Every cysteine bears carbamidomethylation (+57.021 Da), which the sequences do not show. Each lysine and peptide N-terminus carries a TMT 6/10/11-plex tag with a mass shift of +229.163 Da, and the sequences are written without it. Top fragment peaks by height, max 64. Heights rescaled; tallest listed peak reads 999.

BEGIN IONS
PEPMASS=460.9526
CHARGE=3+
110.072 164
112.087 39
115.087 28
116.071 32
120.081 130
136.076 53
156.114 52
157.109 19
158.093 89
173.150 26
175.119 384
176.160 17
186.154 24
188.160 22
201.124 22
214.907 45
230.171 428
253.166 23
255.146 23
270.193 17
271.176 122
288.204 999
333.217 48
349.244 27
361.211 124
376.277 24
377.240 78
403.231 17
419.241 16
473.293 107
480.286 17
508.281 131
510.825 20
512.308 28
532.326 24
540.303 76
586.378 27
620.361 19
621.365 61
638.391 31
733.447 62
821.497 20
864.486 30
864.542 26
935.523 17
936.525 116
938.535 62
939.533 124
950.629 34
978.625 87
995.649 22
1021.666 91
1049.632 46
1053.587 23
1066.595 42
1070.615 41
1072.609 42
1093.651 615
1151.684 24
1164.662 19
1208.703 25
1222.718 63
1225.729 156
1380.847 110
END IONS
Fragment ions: 175.119 = y1 | 288.204 = y2 | 403.231 = y3 | 510.825 = y6^2 | 361.211 = b1 | 508.281 = b2 | 621.365 = b3 | 978.625 = b4 | 1093.651 = b5 | 157.109 = y1-H2O | 158.093 = y1-NH3 | 270.193 = y2-H2O | 271.176 = y2-NH3 | 333.217 = a1 | 480.286 = a2 | 950.629 = a4 | 1380.847 = prec | 473.293 = int KD | 586.378 = int LKD | 733.447 = int FLKD | 112.087 = immonium R-NH3 | 120.081 = immonium F | 230.171 = tag ion
Leading candidate: MFLKDLR - near certain
PTMs: only the fixed ones; Theoretical neutral mass: 1379.8365 Da; Cleavages seen: 6 of 6; Precursor neutral mass: 1379.836 Da

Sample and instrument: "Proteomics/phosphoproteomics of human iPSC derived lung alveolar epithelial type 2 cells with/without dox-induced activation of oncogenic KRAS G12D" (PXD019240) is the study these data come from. This sample is of Homo sapiens origin. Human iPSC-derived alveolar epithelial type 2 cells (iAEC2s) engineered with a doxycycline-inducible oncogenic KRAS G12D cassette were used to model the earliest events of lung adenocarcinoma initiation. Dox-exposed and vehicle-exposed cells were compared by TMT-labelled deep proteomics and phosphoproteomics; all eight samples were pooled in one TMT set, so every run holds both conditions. Experimental condition: strain: iPSC line with NKX2-1 GFP and SFTPC tdTomato reporters; material: iPSC-derived alveolar epithelial type 2 cells; genotype: doxycycline-inducible KRAS G12D in AAVS1; extract: whole proteome; tmt mix: doxycycline vs vehicle. Protease for the digest: trypsin. Data acquired on Q Exactive HF-X. Fragments with a clear isotope pattern were recalculated as singly charged ions.